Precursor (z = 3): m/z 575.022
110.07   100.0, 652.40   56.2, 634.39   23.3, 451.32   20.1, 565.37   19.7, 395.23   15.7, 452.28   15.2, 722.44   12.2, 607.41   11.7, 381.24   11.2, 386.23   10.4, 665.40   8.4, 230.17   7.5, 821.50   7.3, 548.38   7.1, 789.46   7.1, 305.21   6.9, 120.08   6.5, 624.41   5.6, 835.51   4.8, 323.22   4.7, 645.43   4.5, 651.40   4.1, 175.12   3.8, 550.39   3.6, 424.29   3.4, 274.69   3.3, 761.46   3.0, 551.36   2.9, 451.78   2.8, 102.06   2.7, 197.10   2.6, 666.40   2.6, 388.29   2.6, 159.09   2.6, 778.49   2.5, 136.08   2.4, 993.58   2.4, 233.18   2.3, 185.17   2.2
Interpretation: [TMTpro]-FLSHLVDGVK[TMTpro] (near certain, 99%)
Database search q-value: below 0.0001; Protein match: Exportin-7 (Xpo7, Q9EPK7); Neutral mass: 1722.044 Da; Order not shown by the fragments: none
What each peak is:
110.07   100.0 <Imm-H>, 652.40   56.2 <b3>, 634.39   23.3 <b3-H2O>, 451.32   20.1 <y1>, 565.37   19.7 <b2>, 395.23   15.7 <b4^2>, 452.28   15.2 <b1>, 722.44   12.2 <y4>, 607.41   11.7 <y3>, 381.24   11.2 <?>, 386.23   10.4 <b4-H2O^2>, 665.40   8.4 <?>, 230.17   7.5 <?>, 821.50   7.3 <y5>, 548.38   7.1 <?>, 789.46   7.1 <b4>, 305.21   6.9 <cleaved tag>, 120.08   6.5 <Imm-F>, 624.41   5.6 <a3>, 835.51   4.8 <?>, 323.22   4.7 <?>, 645.43   4.5 <?>, 651.40   4.1 <?>, 175.12   3.8 <?>, 550.39   3.6 <y2>, 424.29   3.4 <a1>, 274.69   3.3 <?>, 761.46   3.0 <a4>, 551.36   2.9 <?>, 451.78   2.8 <b5^2>, 102.06   2.7 <?>, 197.10   2.6 <?>, 666.40   2.6 <?>, 388.29   2.6 <?>, 159.09   2.6 <?>, 778.49   2.5 <?>, 136.08   2.4 <?>, 993.58   2.4 <?>, 233.18   2.3 <?>, 185.17   2.2 <?>

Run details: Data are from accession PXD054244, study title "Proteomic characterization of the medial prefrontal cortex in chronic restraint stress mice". Sample organism: Mus musculus. Recorded for this sample: material: medial prefrontal cortex. Digestion enzyme: trypsin. Analysis was carried out on Orbitrap Fusion Lumos.